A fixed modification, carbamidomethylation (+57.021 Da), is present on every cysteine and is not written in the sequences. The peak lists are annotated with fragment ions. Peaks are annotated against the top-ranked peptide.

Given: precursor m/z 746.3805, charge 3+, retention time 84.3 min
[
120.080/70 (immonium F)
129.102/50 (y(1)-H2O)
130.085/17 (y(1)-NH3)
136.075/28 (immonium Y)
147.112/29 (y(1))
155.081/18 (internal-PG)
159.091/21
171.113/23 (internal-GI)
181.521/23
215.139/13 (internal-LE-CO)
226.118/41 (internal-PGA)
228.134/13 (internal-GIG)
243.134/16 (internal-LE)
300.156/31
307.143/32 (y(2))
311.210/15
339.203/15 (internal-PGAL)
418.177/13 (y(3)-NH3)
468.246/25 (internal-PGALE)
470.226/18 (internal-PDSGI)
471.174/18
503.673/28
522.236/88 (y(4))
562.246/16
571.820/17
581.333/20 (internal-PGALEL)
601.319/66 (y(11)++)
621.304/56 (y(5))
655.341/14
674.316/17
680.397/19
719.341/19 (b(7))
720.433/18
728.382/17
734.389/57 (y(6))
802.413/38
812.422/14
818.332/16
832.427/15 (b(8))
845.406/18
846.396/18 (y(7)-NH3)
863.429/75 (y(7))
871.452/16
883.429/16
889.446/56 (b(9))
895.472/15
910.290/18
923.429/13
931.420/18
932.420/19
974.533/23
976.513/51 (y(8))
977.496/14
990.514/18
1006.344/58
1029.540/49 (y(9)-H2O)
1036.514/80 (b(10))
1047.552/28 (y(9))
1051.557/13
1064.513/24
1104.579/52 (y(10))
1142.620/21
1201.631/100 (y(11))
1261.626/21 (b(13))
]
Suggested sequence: YAKPDSGIGFPGALELVSQCK - 0.99
PTMs: only the fixed ones; Chemical formula: C100H157N25O31S; Error: -0.1 ppm; Matched intensity: 67%; Backbone bonds with an ion: 13 of 20; Source protein: Protein SUPPRESSOR OF QUENCHING 1 (KIW84_030628, A0A9D4XT53); Protein positions: 152-172; Species: Pisum sativum; Neutral mass: 2236.120 Da; Order taken from the database: Y1-G7, S18-Q19

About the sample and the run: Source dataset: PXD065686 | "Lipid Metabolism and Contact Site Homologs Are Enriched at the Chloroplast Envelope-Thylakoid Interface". Origin (species): Lathyrus oleraceus. Recorded for this sample: material: chloroplast membrane fraction; extract: sucrose gradient membrane fraction, in-gel tryptic digest. Proteins were proteolysed with trypsin. Recorded on Orbitrap Eclipse.